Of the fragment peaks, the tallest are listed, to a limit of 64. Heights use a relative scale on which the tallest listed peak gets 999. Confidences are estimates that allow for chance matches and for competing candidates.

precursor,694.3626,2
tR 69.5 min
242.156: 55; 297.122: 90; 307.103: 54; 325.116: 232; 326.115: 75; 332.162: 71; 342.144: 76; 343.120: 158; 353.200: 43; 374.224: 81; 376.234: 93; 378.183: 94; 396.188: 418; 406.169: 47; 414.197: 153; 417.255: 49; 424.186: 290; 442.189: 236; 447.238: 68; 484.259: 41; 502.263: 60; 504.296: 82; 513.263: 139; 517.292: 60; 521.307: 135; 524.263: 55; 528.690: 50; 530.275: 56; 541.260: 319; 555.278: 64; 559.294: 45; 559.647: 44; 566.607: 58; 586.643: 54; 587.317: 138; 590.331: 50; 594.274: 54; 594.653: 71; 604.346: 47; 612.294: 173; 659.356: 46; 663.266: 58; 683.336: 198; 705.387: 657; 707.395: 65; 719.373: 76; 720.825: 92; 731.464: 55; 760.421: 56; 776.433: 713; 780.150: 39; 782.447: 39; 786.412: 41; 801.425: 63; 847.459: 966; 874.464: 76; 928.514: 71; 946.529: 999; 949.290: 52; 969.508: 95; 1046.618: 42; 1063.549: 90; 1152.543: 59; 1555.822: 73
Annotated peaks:
mz,ion
325.116,b4-H2O
343.120,b4
353.200,y7++
414.197,a5
424.186,b5-H2O
442.189,b5
502.263,int PSFLG
513.263,a6
521.307,y5
541.260,b6
590.331,y6-H2O
594.274,b7-H2O
612.294,b7
683.336,b8
705.387,y7
776.433,y8
847.459,y9
928.514,y10-H2O
946.529,y10
Candidate peptides:
1) [Gln->pyro-Glu]-QGSSVVAAPSFLGGK: 90%
Formula: C62H98N16O20; Calculated monoisotopic mass: 1386.7143 Da; Intensity explained: 63%; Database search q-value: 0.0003; Residues the ladder does not order: Q1-S4, P9-S10, F11-K15

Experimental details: The digestion used trypsin. Data were collected on timsTOF Pro.